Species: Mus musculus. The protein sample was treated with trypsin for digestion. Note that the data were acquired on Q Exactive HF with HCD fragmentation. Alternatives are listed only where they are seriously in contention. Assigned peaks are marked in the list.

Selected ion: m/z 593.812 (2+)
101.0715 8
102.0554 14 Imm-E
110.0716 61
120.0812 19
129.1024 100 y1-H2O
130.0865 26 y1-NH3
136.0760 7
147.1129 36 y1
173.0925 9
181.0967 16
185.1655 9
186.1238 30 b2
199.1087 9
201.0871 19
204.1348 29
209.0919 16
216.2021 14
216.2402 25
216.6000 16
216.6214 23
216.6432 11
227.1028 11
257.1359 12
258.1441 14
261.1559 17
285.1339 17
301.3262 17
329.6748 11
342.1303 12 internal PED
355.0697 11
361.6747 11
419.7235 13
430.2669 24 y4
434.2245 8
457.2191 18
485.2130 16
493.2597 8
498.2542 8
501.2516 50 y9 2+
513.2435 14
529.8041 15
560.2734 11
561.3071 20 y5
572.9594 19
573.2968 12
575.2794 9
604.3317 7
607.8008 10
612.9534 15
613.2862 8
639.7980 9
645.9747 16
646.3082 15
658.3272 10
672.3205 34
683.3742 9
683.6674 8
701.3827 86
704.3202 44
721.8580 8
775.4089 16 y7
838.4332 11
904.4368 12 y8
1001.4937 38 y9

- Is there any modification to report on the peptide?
  No reportable modification.

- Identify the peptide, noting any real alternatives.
  GKPEDVMPSVK
Chance of being right: 99%

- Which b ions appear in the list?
  b2.

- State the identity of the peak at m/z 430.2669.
  The annotation at m/z 430.2669 is y4, which stands for the last 4 residues (PSVK), charge 1+.

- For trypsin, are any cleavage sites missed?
  None.

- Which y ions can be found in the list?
  y1, y4, y5, y7, y8 and y9.